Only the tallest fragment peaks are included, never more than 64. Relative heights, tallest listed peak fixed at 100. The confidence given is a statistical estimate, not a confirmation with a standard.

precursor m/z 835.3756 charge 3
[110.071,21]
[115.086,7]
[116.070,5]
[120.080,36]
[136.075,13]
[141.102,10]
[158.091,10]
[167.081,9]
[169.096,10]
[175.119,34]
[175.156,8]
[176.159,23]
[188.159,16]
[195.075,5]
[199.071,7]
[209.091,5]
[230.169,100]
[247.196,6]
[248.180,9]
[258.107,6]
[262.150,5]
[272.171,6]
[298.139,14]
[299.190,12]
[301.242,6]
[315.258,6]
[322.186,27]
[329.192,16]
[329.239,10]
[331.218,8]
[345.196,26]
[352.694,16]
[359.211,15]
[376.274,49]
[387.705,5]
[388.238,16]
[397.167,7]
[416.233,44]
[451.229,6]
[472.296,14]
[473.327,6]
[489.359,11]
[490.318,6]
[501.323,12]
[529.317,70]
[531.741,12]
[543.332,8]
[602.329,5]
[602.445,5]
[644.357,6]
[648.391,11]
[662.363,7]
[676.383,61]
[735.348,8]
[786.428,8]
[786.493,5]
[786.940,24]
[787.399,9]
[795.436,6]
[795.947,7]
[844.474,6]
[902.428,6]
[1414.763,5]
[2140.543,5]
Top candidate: [+229.1629]-DALFPAEGGAADC[+57.0215]ES[+79.9663]PREFR
Conf.: 0.99
Other contenders: none found
Monoisotopic mass: 2503.1042 Da
Mass error: +0.3 ppm
Bond coverage: 9 of 19
Protein: WASP homolog-associated protein with actin, membranes and microtubules (WHAMM, Q8TF30)
Species: Homo sapiens
Neutral mass: 2503.105 Da
Interpreted peaks:
[110.071,21] ?
[115.086,7] ?
[116.070,5] ?
[120.080,36] immonium F
[136.075,13] ?
[141.102,10] ?
[158.091,10] y1-NH3
[167.081,9] ?
[169.096,10] ?
[175.119,34] y1
[175.156,8] ?
[176.159,23] ?
[188.159,16] ?
[195.075,5] ?
[199.071,7] ?
[209.091,5] ?
[230.169,100] cleaved tag
[247.196,6] ?
[248.180,9] ?
[258.107,6] internal AEG
[262.150,5] ?
[272.171,6] ?
[298.139,14] internal PAE
[299.190,12] ?
[301.242,6] ?
[315.258,6] ?
[322.186,27] y2
[329.192,16] ?
[329.239,10] ?
[331.218,8] ?
[345.196,26] b1
[352.694,16] y5 2+
[359.211,15] ?
[376.274,49] ?
[387.705,5] ?
[388.238,16] a2
[397.167,7] ?
[416.233,44] b2
[451.229,6] y3
[472.296,14] ?
[473.327,6] ?
[489.359,11] ?
[490.318,6] ?
[501.323,12] a3
[529.317,70] b3
[531.741,12] y8-H3PO4 2+
[543.332,8] ?
[602.329,5] ?
[602.445,5] ?
[644.357,6] ?
[648.391,11] a4
[662.363,7] ?
[676.383,61] b4
[735.348,8] ?
[786.428,8] ?
[786.493,5] ?
[786.940,24] ?
[787.399,9] ?
[795.436,6] ?
[795.947,7] ?
[844.474,6] b6
[902.428,6] ?
[1414.763,5] ?
[2140.543,5] ?

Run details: Source species: Homo sapiens. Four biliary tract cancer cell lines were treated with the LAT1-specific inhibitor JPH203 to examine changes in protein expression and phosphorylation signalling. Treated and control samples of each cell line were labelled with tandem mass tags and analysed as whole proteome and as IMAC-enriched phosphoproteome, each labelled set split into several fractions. The protease used was trypsin. The mass spectrometer used for acquisition was Q Exactive.